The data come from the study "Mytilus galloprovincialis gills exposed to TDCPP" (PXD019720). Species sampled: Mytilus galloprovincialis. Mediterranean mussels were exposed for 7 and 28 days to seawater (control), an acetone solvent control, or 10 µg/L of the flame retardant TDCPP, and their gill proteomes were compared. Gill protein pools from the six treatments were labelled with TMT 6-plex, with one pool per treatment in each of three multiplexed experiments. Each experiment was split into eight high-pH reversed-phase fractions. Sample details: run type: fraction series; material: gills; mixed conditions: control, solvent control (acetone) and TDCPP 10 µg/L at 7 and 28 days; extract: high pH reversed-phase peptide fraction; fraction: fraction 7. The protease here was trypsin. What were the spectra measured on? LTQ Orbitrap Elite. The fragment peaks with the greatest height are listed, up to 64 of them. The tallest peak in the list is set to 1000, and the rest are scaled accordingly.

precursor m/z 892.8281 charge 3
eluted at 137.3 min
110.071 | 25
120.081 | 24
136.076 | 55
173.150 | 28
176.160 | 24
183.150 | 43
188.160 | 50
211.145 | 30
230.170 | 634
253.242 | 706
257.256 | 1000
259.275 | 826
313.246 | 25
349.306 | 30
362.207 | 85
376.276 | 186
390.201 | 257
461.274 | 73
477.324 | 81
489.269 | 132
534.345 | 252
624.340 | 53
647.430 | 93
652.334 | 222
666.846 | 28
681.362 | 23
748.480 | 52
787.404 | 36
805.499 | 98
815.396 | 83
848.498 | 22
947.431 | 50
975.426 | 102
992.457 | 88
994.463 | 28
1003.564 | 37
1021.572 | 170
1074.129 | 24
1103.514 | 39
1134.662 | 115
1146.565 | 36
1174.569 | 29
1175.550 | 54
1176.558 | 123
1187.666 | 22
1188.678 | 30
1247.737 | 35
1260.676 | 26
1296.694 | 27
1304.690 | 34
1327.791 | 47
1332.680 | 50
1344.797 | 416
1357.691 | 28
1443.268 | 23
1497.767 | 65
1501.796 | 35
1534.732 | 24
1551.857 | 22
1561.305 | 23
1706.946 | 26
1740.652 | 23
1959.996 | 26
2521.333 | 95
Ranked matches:
1. [+229.1629]-C[+57.0215]VYYC[+57.0215]K[+229.1629]PLLESGTLGTK[+229.1629], probability 99%
PTMs: a TMT 6/10/11-plex tag on the N-terminus, carbamidomethylation on C1, carbamidomethylation on C5, a TMT 6/10/11-plex tag on K6 and a TMT 6/10/11-plex tag on K17; Molecular formula: C112[13C]12H201N24[15N]3O33S2; Monoisotopic mass: 2675.4635 Da; Share of listed intensity explained: 48%; Backbone bonds with an ion: 15 of 16; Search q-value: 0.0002; Protein: E1 ubiquitin-activating enzyme (MGAL_10B049942, A0A8B6GA17); Protein positions: 577-593; Taxon: Mytilus galloprovincialis; Precursor neutral mass: 2675.462 Da; Stretches of unproven order: E10-S11
Peak labels: 136.076 -> imm Y | 230.170 -> cleaved tag | 362.207 -> a1 | 376.276 -> y1 | 390.201 -> b1 | 461.274 -> a2 | 477.324 -> y2 | 489.269 -> b2 | 534.345 -> y3 | 624.340 -> a3 | 647.430 -> y4 | 652.334 -> b3 | 666.846 -> b6^2 | 681.362 -> YC[+57.0215]K[+229.1629] internal | 748.480 -> y5 | 787.404 -> a4 | 805.499 -> y6 | 815.396 -> b4 | 947.431 -> a5 | 975.426 -> b5 | 1003.564 -> y8-H2O | 1021.572 -> y8 | 1134.662 -> y9 | 1247.737 -> y10 | 1304.690 -> a6 | 1332.680 -> b6 | 1344.797 -> y11